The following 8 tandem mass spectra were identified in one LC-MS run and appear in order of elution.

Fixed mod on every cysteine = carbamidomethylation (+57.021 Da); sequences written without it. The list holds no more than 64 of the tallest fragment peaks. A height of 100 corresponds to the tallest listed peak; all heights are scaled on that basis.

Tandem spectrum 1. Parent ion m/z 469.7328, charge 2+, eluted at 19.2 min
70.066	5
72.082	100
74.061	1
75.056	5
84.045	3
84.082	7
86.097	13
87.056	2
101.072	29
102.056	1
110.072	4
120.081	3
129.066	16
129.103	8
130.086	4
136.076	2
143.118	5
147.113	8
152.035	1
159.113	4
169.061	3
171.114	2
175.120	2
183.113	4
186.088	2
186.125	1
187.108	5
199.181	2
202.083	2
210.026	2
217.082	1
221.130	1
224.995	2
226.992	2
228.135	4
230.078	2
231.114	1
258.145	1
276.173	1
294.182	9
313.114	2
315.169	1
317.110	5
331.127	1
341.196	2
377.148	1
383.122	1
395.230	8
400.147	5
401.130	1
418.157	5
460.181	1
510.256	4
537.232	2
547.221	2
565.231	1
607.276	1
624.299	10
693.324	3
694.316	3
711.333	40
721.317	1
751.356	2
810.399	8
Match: GAVSNDTFK
Assignment confidence: very strong, 99%
Interpreted peaks: 72.08 -> immonium V; 74.06 -> immonium T; 84.08 -> immonium K-NH3; 87.06 -> immonium N; 101.07 -> a2; 120.08 -> immonium F; 129.07 -> b2; 129.10 -> y1-H2O; 130.09 -> y1-NH3; 143.12 -> AV-CO internal; 147.11 -> y1; 159.11 -> VS-CO internal; 171.11 -> AV internal; 187.11 -> VS internal; 202.08 -> SN internal; 217.08 -> DT internal; 228.14 -> b3; 230.08 -> ND internal; 258.15 -> AVS internal; 276.17 -> y2-H2O; 294.18 -> y2; 313.11 -> NDT-H2O internal; 315.17 -> b4; 317.11 -> SND internal; 331.13 -> NDT internal; 395.23 -> y3; 418.16 -> SNDT internal; 510.26 -> y4; 607.28 -> y5-NH3; 624.30 -> y5; 693.32 -> y6-H2O; 711.33 -> y6; 810.40 -> y7

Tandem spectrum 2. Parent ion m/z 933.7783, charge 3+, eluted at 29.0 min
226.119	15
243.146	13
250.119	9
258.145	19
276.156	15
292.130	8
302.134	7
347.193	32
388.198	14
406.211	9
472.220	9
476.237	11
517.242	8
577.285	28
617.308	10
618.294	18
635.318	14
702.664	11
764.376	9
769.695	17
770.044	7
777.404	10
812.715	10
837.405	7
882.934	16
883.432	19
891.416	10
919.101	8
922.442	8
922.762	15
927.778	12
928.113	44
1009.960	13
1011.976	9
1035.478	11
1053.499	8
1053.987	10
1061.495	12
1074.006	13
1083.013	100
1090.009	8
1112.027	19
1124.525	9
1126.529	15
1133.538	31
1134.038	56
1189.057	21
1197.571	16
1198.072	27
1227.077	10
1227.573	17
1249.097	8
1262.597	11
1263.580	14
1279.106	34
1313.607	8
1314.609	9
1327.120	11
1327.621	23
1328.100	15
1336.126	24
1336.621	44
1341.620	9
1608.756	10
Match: KNYQTPTSDRPTHFGYETVTEAEK
Assignment confidence: very strong, 98%
Interpreted peaks: 226.12 -> b2-NH3; 243.15 -> b2; 258.15 -> y2-H2O; 276.16 -> y2; 292.13 -> YQ internal; 302.13 -> TEA internal; 347.19 -> y3; 388.20 -> b3-H2O; 406.21 -> b3; 476.24 -> y4; 517.24 -> b4-NH3; 577.29 -> y5; 617.31 -> b5-H2O; 618.29 -> b5-NH3; 635.32 -> b5; 777.40 -> y7; 837.41 -> b14++; 882.93 -> y15++; 883.43 -> y15++ isotope; 927.78 -> precursor-H2O+++; 928.11 -> precursor-NH3+++; 1011.98 -> b17++; 1035.48 -> b9; 1053.50 -> b18-H2O++; 1053.99 -> b18-NH3++; 1074.01 -> y19-H2O++; 1083.01 -> y19++; 1112.03 -> b19++; 1124.53 -> y20-H2O++; 1126.53 -> y10; 1133.54 -> y20++; 1134.04 -> y20++ isotope; 1189.06 -> y21-NH3++; 1197.57 -> y21++; 1198.07 -> y21++ isotope; 1227.08 -> b21++; 1227.57 -> b21++ isotope; 1262.60 -> b22++; 1279.11 -> y22++; 1327.12 -> b23++; 1327.62 -> y23-NH3++; 1336.13 -> y23++; 1336.62 -> y23++ isotope; 1608.76 -> y14

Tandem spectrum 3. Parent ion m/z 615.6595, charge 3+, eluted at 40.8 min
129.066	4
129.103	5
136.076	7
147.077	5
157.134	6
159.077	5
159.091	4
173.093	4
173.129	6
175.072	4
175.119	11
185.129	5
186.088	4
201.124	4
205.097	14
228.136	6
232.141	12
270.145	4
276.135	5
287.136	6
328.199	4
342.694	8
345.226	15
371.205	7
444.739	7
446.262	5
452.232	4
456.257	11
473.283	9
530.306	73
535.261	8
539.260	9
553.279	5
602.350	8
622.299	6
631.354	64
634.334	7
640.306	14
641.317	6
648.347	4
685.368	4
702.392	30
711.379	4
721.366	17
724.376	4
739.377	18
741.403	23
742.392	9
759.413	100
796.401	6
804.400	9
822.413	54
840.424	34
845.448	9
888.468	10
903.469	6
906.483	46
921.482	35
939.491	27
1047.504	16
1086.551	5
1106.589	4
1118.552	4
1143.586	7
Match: SSLGGHTVTVFGATGQLGR
Assignment confidence: very strong, 99%
Interpreted peaks: 129.07 -> GA internal; 147.08 -> a2; 159.08 -> TG internal; 173.09 -> AT internal; 173.13 -> SL-CO internal; 175.07 -> b2; 175.12 -> y1; 186.09 -> GQ internal; 201.12 -> SL internal; 205.10 -> FG internal; 228.14 -> LGG internal; 232.14 -> y2; 270.15 -> b3-H2O; 276.14 -> FGA internal; 287.14 -> TGQ internal; 328.20 -> y3-NH3; 342.69 -> y7-H2O++; 345.23 -> y3; 371.21 -> y8-H2O++; 444.74 -> y9-H2O++; 456.26 -> y4-NH3; 473.28 -> y4; 530.31 -> y5; 539.26 -> b6; 622.30 -> b7-H2O; 631.35 -> y6; 640.31 -> b7; 685.37 -> y7-NH3; 702.39 -> y7; 711.38 -> a8; 721.37 -> b8-H2O; 739.38 -> b8; 741.40 -> y8-H2O; 742.39 -> y8-NH3; 759.41 -> y8; 822.41 -> b9-H2O; 840.42 -> b9; 888.47 -> y9-H2O; 906.48 -> y9; 921.48 -> b10-H2O; 939.49 -> b10; 1106.59 -> y11; 1143.59 -> b12

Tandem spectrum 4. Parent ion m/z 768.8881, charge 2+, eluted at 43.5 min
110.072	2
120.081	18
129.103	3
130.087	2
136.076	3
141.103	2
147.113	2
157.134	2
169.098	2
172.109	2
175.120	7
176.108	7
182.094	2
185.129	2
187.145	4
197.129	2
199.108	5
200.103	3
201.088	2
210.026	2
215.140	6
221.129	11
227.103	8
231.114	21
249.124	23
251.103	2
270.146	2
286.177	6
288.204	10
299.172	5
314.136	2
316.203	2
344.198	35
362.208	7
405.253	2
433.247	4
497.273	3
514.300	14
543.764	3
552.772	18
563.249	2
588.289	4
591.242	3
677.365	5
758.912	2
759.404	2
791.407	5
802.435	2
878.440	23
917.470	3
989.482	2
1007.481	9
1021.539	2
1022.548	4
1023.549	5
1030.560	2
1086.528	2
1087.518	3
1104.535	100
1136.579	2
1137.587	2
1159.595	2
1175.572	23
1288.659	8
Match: FTIAPESNYPEIR
Assignment confidence: very strong, 99%
Interpreted peaks: 120.08 -> immonium F; 136.08 -> immonium Y; 141.10 -> AP-CO internal; 157.13 -> IA-CO internal; 169.10 -> AP internal; 175.12 -> y1; 185.13 -> IA internal; 187.15 -> TI-CO internal; 197.13 -> TI-H2O internal; 199.11 -> PE-CO internal; 215.14 -> TI internal; 221.13 -> a2; 227.10 -> PE internal; 231.11 -> b2-H2O; 249.12 -> b2; 286.18 -> TIA internal; 288.20 -> y2; 314.14 -> PES internal; 344.20 -> b3-H2O; 362.21 -> b3; 405.25 -> a4; 433.25 -> b4; 497.27 -> y4-NH3; 514.30 -> y4; 543.76 -> y9-H2O++; 552.77 -> y9++; 588.29 -> y10++; 591.24 -> PESNY internal; 677.37 -> y5; 791.41 -> y6; 878.44 -> y7; 1007.48 -> y8; 1086.53 -> y9-H2O; 1087.52 -> y9-NH3; 1104.54 -> y9; 1175.57 -> y10; 1288.66 -> y11

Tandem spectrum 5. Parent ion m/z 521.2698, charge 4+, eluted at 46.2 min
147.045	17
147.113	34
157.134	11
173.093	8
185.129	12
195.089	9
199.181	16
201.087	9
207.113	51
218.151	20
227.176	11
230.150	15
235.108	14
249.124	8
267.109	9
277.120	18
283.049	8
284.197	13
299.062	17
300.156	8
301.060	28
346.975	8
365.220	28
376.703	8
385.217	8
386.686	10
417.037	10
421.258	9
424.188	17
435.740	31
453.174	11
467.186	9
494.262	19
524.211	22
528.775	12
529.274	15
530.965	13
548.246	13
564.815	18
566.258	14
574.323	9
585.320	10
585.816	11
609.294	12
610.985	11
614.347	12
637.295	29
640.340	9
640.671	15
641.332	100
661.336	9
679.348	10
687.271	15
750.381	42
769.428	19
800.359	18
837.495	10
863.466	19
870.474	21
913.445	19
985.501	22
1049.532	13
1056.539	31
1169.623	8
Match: YAEEHGILLADTKFEFAK
Assignment confidence: very strong, 99%
Interpreted peaks: 147.11 -> y1; 157.13 -> LA-CO internal; 173.09 -> AE-CO internal; 185.13 -> LA internal; 195.09 -> HG internal; 199.18 -> IL-CO internal; 201.09 -> AE internal; 207.11 -> a2; 218.15 -> y2; 227.18 -> IL internal; 230.15 -> TK internal; 235.11 -> b2; 249.12 -> FE-CO internal; 267.11 -> EH internal; 277.12 -> FE internal; 284.20 -> GIL internal; 300.16 -> LAD internal; 365.22 -> y3; 376.70 -> y6-NH3++; 385.22 -> y6++; 421.26 -> HGIL internal; 424.19 -> FEF internal; 435.74 -> y7++; 453.17 -> EEHG internal; 494.26 -> y4; 528.78 -> y9++; 529.27 -> y9++ isotope; 585.32 -> y10++; 640.34 -> y17+++; 640.67 -> y17+++ isotope; 641.33 -> y5; 687.27 -> b6; 769.43 -> y6; 800.36 -> b7; 870.47 -> y7; 913.45 -> b8; 985.50 -> y8; 1056.54 -> y9; 1169.62 -> y10

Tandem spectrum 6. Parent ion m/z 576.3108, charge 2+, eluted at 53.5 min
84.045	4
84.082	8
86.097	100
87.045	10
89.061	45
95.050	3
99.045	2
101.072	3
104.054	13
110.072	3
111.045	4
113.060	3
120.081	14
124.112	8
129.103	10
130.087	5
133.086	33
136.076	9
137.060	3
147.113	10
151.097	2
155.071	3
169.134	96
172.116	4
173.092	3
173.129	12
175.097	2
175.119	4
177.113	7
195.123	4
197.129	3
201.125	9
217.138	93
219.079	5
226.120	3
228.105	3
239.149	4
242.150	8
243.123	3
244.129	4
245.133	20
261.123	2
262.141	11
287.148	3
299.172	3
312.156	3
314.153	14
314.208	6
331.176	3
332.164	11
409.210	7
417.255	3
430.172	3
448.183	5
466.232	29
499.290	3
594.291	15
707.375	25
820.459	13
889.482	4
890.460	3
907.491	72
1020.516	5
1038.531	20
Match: IMSLLQGFDK
Assignment confidence: very strong, 99%
Interpreted peaks: 84.05 -> immonium Q-NH3; 84.08 -> immonium K-NH3; 86.10 -> immonium L/I; 101.07 -> immonium Q; 104.05 -> immonium M; 120.08 -> immonium F; 129.10 -> y1-H2O; 130.09 -> y1-NH3; 147.11 -> y1; 173.13 -> SL-CO internal; 201.13 -> SL internal; 217.14 -> a2; 219.08 -> MS internal; 242.15 -> LQ internal; 244.13 -> y2-H2O; 245.13 -> b2; 262.14 -> y2; 299.17 -> LQG internal; 314.15 -> b3-H2O; 314.21 -> SLL internal; 332.16 -> b3; 409.21 -> y3; 448.18 -> QGFD internal; 466.23 -> y4; 594.29 -> y5; 707.38 -> y6; 820.46 -> y7; 889.48 -> y8-H2O; 890.46 -> y8-NH3; 907.49 -> y8; 1020.52 -> y9-H2O; 1038.53 -> y9

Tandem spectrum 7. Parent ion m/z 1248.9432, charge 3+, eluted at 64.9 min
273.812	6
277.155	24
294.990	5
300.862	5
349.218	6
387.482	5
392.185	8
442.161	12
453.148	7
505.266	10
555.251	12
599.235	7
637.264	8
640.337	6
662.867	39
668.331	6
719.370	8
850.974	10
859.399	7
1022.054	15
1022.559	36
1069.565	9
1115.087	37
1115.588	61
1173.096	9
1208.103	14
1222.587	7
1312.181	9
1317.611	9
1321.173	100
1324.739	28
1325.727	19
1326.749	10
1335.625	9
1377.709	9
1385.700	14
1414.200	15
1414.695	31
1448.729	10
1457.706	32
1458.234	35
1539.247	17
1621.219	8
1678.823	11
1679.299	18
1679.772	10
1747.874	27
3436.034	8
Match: YIIDYYSGEPEADGEPVFFLDVRPAATPLGSAER
Assignment confidence: strong, 90%
Interpreted peaks: 277.16 -> b2; 442.16 -> DYY internal; 505.27 -> b4; 599.24 -> PEADGE internal; 640.34 -> a5; 662.87 -> y13++; 668.33 -> b5; 1022.05 -> y19++; 1022.56 -> y19++ isotope; 1069.57 -> y11; 1115.09 -> y21++; 1115.59 -> y21++ isotope; 1321.17 -> y25++; 1324.74 -> y13; 1385.70 -> y26++; 1414.20 -> y27++; 1414.70 -> y27++ isotope; 1457.71 -> y28++; 1539.25 -> y29++

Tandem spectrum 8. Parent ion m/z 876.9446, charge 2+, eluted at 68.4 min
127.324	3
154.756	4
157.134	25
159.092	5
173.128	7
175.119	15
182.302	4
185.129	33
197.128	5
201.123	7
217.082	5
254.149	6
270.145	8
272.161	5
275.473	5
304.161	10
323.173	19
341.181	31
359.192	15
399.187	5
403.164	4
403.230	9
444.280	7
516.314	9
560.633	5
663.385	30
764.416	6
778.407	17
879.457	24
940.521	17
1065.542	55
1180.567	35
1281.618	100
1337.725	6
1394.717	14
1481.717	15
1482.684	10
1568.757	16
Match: ALSSITDWTDFLVER
Assignment confidence: very strong, 99%
Interpreted peaks: 157.13 -> a2; 159.09 -> immonium W; 173.13 -> LS-CO internal; 175.12 -> y1; 185.13 -> b2; 201.12 -> LS internal; 217.08 -> TD internal; 254.15 -> b3-H2O; 272.16 -> b3; 304.16 -> y2; 341.18 -> b4-H2O; 359.19 -> b4; 403.16 -> TDW internal; 403.23 -> y3; 516.31 -> y4; 663.39 -> y5; 778.41 -> y6; 879.46 -> y7; 1065.54 -> y8; 1180.57 -> y9; 1281.62 -> y10; 1394.72 -> y11; 1481.72 -> y12; 1568.76 -> y13

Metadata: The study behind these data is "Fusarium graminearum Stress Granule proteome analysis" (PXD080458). The sample material stems from Fusarium graminearum. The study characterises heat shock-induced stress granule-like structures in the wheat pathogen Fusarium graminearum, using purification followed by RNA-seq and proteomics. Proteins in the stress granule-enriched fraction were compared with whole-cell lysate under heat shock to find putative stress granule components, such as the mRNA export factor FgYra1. The sample: extract: stress granule-enriched fraction. The digestion used trypsin. The peptides were measured on Q Exactive.